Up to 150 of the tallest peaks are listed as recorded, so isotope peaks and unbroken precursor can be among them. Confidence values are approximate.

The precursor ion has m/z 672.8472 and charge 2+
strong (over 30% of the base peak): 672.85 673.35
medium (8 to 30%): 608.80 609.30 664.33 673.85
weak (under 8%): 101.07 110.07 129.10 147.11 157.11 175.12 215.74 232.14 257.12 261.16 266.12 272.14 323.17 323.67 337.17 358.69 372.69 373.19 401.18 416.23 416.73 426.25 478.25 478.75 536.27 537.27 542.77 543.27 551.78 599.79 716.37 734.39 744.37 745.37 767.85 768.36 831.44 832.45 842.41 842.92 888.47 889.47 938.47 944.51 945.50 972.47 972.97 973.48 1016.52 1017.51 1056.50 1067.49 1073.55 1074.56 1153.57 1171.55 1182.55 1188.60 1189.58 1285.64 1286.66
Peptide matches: {"RDEGRLVEENK": "firm"}
Mods: none; Molecular formula: C54H93N19O21; Explained intensity: 70%; Cleavages seen: 6 of 10; Taxon: Mus musculus; Precursor neutral mass: 1343.680 Da; Residues whose order the peaks leave open: G4-E8
Ion assignments:
147.11 → y1
261.16 → y2
944.51 → y8
1073.55 → y9
1188.60 → y10
272.14 → b2
401.18 → b3
478.25 → b8++
542.77 → b9++
599.79 → b10++
129.10 → y1-H2O
1171.55 → y10-NH3
938.47 → b8-NH3
664.33 → precursor-NH3++
672.85 → precursor++
478.75 → b8++ 13C
543.27 → b9++ 13C
673.35 → precursor++ 13C
673.85 → precursor++ 13C2
1074.56 → y9 13C

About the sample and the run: Source organism: Mus musculus. Conditions of this sample: material: nuclear extract; extract: GFP-trap immunoprecipitate. Proteins were proteolysed with trypsin. Instrument used: Q Exactive HF-X. Fragmentation used: HCD.